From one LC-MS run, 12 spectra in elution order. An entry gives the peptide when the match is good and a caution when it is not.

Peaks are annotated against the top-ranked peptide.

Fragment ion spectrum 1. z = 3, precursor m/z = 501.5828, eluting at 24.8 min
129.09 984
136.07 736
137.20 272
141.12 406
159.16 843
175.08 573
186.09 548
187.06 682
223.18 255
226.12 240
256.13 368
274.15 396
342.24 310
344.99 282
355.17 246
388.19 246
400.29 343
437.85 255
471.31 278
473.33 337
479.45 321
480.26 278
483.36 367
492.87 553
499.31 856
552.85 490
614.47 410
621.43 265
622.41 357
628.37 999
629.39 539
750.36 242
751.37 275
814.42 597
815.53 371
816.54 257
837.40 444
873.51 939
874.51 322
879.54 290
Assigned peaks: no assignments
Top candidate: unassigned

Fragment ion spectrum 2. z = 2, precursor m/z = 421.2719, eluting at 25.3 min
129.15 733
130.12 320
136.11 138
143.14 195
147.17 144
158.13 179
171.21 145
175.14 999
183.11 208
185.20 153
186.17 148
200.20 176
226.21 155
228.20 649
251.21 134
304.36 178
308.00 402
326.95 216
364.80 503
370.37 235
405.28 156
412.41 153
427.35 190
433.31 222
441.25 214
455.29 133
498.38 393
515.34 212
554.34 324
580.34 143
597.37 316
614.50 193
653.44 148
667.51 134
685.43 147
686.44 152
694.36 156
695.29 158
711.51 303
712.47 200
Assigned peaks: no assignments
Top candidate: unidentified

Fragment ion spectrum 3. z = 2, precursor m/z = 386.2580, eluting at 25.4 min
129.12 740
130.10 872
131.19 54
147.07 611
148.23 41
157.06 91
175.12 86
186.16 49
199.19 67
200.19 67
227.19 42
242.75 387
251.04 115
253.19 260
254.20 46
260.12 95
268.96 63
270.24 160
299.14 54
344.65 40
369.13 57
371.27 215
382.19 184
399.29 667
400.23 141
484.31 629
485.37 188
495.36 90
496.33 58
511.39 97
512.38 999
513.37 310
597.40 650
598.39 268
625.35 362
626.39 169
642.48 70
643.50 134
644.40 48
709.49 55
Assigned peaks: no assignments
Top candidate: none found

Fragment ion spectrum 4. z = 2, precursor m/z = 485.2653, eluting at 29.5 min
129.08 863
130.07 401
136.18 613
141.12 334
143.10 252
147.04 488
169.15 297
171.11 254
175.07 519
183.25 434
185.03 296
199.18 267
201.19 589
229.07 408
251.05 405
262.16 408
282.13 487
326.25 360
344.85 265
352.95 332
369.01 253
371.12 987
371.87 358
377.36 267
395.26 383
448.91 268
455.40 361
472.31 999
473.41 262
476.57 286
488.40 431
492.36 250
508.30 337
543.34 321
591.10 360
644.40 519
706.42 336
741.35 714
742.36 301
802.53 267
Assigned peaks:
m/z 129.08: y1-H2O
m/z 147.04: y1
m/z 201.19: a2
m/z 229.07: b2
m/z 262.16: y2
m/z 326.25: b3
m/z 472.31: y4
m/z 473.41: y4 iso1
m/z 476.57: parent-H2O(2+)
m/z 543.34: y5
m/z 644.40: y6
m/z 741.35: y7
m/z 742.36: y7 iso1
Top candidate: IDPTAPLDK
ID confidence: good
Bond coverage: 6 of 8

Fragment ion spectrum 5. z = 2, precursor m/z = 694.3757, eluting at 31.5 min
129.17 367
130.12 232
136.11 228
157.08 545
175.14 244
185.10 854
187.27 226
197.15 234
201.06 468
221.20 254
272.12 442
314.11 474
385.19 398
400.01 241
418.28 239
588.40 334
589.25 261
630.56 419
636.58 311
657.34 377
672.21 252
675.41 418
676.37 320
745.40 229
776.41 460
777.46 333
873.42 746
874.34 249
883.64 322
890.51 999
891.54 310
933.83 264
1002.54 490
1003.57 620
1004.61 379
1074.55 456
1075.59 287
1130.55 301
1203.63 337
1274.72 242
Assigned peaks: no assignments
Top candidate: none found

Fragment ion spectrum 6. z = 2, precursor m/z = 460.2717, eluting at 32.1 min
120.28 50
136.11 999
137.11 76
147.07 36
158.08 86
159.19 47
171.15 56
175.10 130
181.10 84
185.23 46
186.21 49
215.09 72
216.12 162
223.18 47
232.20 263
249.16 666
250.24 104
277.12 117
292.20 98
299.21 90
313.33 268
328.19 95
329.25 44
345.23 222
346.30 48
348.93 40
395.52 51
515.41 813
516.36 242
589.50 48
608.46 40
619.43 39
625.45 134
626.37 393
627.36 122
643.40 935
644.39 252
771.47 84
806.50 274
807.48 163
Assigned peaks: no assignments
Top candidate: unknown

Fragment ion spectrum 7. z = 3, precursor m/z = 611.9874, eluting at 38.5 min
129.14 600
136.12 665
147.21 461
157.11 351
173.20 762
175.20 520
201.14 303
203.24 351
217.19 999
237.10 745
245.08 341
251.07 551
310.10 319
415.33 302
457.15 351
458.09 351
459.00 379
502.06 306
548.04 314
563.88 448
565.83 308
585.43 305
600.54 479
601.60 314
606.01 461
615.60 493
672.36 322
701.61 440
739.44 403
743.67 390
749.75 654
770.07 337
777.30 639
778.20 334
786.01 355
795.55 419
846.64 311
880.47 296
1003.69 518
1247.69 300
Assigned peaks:
m/z 157.11: y1-H2O
m/z 175.20: y1
m/z 217.19: a2
m/z 245.08: b2
m/z 743.67: y6
m/z 795.55: y13(2+)
m/z 1003.69: y8
m/z 1247.69: y10
Top candidate: MILTQDEMEEVVLKR
ID confidence: fair

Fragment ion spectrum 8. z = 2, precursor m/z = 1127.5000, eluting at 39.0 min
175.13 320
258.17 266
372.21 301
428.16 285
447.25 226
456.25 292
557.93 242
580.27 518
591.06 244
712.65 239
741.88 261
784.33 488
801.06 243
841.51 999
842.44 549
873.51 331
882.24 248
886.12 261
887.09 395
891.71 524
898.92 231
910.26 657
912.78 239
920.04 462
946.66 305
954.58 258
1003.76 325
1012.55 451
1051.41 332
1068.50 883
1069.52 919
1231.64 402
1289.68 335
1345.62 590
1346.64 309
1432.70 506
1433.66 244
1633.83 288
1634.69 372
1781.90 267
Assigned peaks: no assignments
Top candidate: unidentified

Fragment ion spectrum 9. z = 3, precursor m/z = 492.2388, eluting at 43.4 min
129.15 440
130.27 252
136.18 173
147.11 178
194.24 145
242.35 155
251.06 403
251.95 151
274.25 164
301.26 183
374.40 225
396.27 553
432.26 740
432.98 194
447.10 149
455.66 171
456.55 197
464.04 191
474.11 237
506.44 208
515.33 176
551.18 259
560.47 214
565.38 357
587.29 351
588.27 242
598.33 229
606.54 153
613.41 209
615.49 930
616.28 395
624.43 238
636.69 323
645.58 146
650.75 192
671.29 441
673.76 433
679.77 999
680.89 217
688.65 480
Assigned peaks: no assignments
Top candidate: unidentified

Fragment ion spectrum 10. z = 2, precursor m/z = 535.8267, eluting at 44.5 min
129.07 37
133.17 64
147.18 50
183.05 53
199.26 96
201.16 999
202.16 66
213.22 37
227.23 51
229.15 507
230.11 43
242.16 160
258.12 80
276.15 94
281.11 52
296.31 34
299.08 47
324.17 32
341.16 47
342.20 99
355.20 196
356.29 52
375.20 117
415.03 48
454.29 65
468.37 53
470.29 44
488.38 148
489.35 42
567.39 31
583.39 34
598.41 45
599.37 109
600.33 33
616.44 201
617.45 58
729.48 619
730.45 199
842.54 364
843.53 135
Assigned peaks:
m/z 129.07: y1-H2O
m/z 147.18: y1
m/z 201.16: a2
m/z 229.15: b2
m/z 258.12: y2-H2O
m/z 276.15: y2
m/z 324.17: b3-H2O
m/z 342.20: b3
m/z 375.20: y3
m/z 470.29: y4-H2O
m/z 488.38: y4
m/z 489.35: y4 iso1
m/z 583.39: b5
m/z 598.41: y5-H2O
m/z 599.37: y5-NH3
m/z 600.33: y5-NH3 iso1
m/z 616.44: y5
m/z 617.45: y5 iso1
m/z 729.48: y6
m/z 730.45: y6 iso1
m/z 842.54: y7
m/z 843.53: y7 iso1
Top candidate: DLILQLVEK
ID confidence: firm
Bond coverage: 7 of 8

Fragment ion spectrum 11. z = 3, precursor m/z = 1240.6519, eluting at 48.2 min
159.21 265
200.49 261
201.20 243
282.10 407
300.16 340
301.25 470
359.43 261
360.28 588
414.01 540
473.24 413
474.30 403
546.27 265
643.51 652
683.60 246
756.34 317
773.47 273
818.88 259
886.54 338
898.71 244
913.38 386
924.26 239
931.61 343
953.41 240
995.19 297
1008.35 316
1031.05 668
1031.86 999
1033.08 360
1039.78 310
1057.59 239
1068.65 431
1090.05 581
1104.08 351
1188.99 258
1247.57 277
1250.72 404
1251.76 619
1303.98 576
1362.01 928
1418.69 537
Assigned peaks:
m/z 201.20: b2 or y2-NH3
m/z 282.10: b3-H2O
m/z 300.16: b3
m/z 414.01: b4
m/z 546.27: y5
m/z 643.51: y6
m/z 756.34: b7-NH3
m/z 773.47: b7
m/z 818.88: y16(2+)
m/z 886.54: b8
m/z 913.38: b17-H2O(2+)
m/z 1031.05: y20(2+)
m/z 1188.99: y23(2+)
m/z 1250.72: y12
m/z 1303.98: y25(2+)
Top candidate: [+42.0106]-ASVNPFDLLDDDAEDPSQIVASKPLKVVAPVQTAK
ID confidence: good
Bond coverage: 11 of 34

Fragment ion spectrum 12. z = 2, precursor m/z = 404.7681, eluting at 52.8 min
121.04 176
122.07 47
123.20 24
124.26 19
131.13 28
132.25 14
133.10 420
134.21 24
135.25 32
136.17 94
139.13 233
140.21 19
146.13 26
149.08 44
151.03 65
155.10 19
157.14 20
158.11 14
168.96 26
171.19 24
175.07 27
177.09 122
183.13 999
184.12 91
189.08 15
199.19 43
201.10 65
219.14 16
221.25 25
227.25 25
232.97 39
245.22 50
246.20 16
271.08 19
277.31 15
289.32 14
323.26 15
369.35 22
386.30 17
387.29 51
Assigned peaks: no assignments
Top candidate: unidentified

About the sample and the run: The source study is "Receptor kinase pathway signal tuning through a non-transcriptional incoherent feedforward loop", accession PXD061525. This sample is of Arabidopsis thaliana origin. Recorded for this sample: treatment: mock; material: seedlings; time: 2 h treatment; extract: anti-GFP immunoprecipitate, MAKR5 gel band 60-100 kDa. Protease used: trypsin. The mass spectrometer was Orbitrap Fusion. Fragment m/z values are accurate only to about 0.5.